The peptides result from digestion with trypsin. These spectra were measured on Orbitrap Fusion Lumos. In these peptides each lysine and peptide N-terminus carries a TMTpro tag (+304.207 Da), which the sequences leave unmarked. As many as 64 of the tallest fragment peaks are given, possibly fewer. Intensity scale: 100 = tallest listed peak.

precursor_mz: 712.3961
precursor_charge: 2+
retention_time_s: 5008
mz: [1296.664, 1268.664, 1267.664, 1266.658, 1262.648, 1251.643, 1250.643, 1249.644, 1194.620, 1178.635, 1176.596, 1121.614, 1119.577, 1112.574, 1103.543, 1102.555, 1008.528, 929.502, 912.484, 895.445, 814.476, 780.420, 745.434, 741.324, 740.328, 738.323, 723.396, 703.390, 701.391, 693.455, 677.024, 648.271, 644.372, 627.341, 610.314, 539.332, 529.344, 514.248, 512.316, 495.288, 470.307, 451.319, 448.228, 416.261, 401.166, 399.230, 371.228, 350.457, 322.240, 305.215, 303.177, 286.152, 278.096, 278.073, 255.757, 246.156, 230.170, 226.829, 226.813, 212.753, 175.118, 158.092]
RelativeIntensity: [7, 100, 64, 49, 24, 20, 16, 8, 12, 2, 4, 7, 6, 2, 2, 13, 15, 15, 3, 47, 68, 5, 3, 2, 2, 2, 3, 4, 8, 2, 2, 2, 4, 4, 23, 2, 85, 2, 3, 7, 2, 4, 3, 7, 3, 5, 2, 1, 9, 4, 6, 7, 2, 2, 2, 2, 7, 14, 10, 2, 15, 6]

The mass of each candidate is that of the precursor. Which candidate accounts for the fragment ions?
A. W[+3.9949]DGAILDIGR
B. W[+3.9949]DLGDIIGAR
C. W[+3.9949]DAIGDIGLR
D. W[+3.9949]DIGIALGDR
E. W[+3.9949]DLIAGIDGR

(B)
The matched b and y ions number 5 for A, 17 for B, 5 for C, 9 for D and 7 for E.

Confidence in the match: 90%
Marked peaks: y5 at 529.344, y8 at 814.476, b5 at 895.445, b2 at 610.314, b6 at 1008.528, y1 at 175.118, y9 at 929.502, y7 at 701.391, y3-NH3 at 286.152, y4 at 416.261, b1 at 495.288, b7 at 1121.614, y1-NH3 at 158.092, y3 at 303.177, b4 at 780.420, y4-NH3 at 399.230, precursor-H2O++ at 703.390, y6-NH3 at 627.341, y6 at 644.372, tag ion at 305.215, b3 at 723.396, y5-NH3 at 512.316, y9-NH3 at 912.484, int DLGD at 401.166, y2 at 246.156, b8 at 1178.635